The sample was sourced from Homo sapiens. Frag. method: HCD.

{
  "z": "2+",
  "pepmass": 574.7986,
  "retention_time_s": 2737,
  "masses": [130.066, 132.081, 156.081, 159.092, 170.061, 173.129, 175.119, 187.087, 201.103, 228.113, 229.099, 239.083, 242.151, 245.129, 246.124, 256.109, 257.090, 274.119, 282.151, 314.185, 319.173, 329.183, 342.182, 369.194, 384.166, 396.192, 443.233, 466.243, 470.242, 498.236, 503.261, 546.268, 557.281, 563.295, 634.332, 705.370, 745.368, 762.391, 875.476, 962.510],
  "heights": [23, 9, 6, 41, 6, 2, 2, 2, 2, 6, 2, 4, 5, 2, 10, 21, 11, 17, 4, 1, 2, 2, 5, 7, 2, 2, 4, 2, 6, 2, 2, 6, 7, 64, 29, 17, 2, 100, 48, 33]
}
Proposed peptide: WSIGAAPFSGR (prob. 99%)
Modifications: none
Molecular formula: C53H77N15O14
Share of listed intensity explained: 80%
Bond coverage: 9 of 10
Protein: EMI domain-containing protein 1 (EMID1, Q96A84)
Organism: Homo sapiens
Peaks accounted for:
- 175.119: y1
- 319.173: y3
- 466.243: y4
- 563.295: y5
- 282.151: y5++
- 634.332: y6
- 705.370: y7
- 762.391: y8
- 875.476: y9
- 962.510: y10
- 274.119: b2
- 546.268: y5-NH3
- 745.368: y8-NH3
- 256.109: b2-H2O
- 369.194: b3-H2O
- 246.124: a2
- 242.151: internal-IGA
- 245.129: internal-PF
- 329.183: internal-SIGA
- 159.092: imm(W)